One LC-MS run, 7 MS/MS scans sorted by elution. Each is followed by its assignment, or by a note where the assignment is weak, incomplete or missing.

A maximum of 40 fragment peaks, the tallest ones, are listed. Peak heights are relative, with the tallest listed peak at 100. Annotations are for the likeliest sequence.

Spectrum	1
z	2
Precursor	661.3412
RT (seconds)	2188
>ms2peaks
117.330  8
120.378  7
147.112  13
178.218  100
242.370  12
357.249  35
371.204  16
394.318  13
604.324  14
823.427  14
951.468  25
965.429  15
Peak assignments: 147.112 -> y1 +K | 357.249 -> y3 +PI | 823.427 -> y7 | 951.468 -> y8 +Q | 371.204 -> b2 +K[GG]Q | 965.429 -> b7 | 604.324 -> y5-NH3
Call: K[GG]QQDSTYPIK (90%)
PTMs: a diglycine remnant of ubiquitin on K1
Precursor mass error: +0.4 ppm
Protein match: Dolichyl-diphosphooligosaccharide--protein glycosyltransferase subunit STT3A (STT3A, P46977)
Species: Homo sapiens

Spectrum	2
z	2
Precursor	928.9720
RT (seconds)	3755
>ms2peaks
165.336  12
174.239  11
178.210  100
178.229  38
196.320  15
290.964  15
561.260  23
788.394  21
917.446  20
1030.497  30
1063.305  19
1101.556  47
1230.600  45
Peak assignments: 561.260 -> y5 | 788.394 -> y7 +QV | 917.446 -> y8 +E | 1030.497 -> y9 +L | 1101.556 -> y10 +A | 1230.600 -> y11 +E
Call: LAAEK[GG]EALEQVAEEGR (90%)
PTMs: a diglycine remnant of ubiquitin on K5
Precursor mass error: +1.0 ppm
Protein match: Inositol 1,4,5-trisphosphate receptor-interacting protein (ITPRIP, Q8IWB1)
Species: Homo sapiens

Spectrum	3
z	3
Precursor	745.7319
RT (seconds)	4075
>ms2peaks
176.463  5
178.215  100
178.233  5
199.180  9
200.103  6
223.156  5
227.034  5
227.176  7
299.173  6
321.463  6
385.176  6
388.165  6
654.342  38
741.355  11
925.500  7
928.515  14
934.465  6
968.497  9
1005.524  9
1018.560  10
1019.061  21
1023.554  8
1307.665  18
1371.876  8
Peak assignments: 741.355 -> y6 | 968.497 -> y8 +QV | 1307.665 -> y10 +PK[GG] | 654.342 -> y10²⁺ | 928.515 -> b9 | 299.173 -> int QGI
Call: SKVDISQGIPK[GG]QVSISFC[Carbamidomethyl]K (60%)

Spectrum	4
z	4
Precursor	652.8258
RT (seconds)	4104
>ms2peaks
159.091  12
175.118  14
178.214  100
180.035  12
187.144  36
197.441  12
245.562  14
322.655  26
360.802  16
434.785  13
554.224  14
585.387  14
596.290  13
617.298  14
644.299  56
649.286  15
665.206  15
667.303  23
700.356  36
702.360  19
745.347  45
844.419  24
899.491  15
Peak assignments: 175.118 -> y1 +R | 644.299 -> y5 | 322.655 -> y5²⁺ | 745.347 -> y6 +T | 844.419 -> y7 +V | 554.224 -> b5 | 667.303 -> b6 +L | 649.286 -> b6-H2O | 702.360 -> int PAK[GG]QY | 159.091 -> imm W
Call: ETHADLWPAK[GG]QYPLVTPNEER (90%)
PTMs: a diglycine remnant of ubiquitin on K10
Precursor mass error: +0.9 ppm
Protein match: Coatomer subunit beta' (COPB2, P35606)
Species: Homo sapiens

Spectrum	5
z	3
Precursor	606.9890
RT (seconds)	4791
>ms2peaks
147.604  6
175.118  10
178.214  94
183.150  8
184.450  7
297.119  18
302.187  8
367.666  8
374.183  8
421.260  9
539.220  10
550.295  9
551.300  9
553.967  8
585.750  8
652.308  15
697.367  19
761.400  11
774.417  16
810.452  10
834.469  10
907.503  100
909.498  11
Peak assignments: 175.118 -> y1 +R | 421.260 -> y3 +FV | 550.295 -> y4 +E | 697.367 -> y5 +F | 810.452 -> y6 +L | 907.503 -> y7 +P | 297.119 -> b3-H2O | 539.220 -> b6-H2O | 652.308 -> b7-H2O
Call: EANAGNLK[GG]PLFEFVR (90%)
PTMs: a diglycine remnant of ubiquitin on K8
Precursor mass error: +1.5 ppm
Protein match: Elongator complex protein 6 (ELP6, Q0PNE2)
Species: Homo sapiens

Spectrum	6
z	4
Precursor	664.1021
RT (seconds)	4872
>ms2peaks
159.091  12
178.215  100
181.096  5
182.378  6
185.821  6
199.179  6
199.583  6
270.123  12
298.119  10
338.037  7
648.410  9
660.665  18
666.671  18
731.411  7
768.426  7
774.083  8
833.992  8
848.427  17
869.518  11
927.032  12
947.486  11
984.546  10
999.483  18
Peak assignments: 648.410 -> y11²⁺ | 833.992 -> y13²⁺ +EK[GG] | 869.518 -> y14²⁺ +A | 927.032 -> y15²⁺ +D | 984.546 -> y16²⁺ +D | 298.119 -> b2-H2O | 159.091 -> imm W
Call: EWQELDDAEK[GG]VQREPLLTLVK (85%)
PTMs: a diglycine remnant of ubiquitin on K10
Precursor mass error: +1.3 ppm
Protein match: 26S proteasome non-ATPase regulatory subunit 2 (PSMD2, Q13200)
Species: Homo sapiens

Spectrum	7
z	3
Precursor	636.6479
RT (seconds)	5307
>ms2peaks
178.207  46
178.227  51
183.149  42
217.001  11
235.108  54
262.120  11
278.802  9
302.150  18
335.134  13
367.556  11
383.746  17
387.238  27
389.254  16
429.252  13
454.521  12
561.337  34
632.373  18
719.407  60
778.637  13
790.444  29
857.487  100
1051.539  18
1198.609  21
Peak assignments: 389.254 -> y2 +K[GG]K | 561.337 -> y4 +AT | 632.373 -> y5 +A | 719.407 -> y6 +S | 790.444 -> y7 +A | 235.108 -> a2 | 335.134 -> int GNY
Call: DFGNYLFNFASAATK[GG]K (85%)
PTMs: a diglycine remnant of ubiquitin on K15
Precursor mass error: +0.3 ppm
Protein match: Synapse-associated protein 1 (SYAP1, Q96A49)
Species: Homo sapiens

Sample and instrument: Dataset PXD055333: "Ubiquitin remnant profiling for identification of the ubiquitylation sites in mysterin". The sample was taken from Homo sapiens. The study maps ubiquitylation sites in the ubiquitin ligase mysterin by ubiquitin remnant (K-ε-GG) profiling. HEK293T cells transiently expressed FLAG-tagged wild-type mysterin or its RING finger, RZ finger, ATPase, or combined mutants, or an empty mock control, each in duplicate. Experimental condition: strain: HEK293T; material: cells; genotype: mysterin RZ finger mutant (H4509A) overexpression; extract: K-ε-GG ubiquitin remnant peptide enrichment. The protease used was trypsin. Instrument: Orbitrap Fusion Lumos; fragmentation: HCD.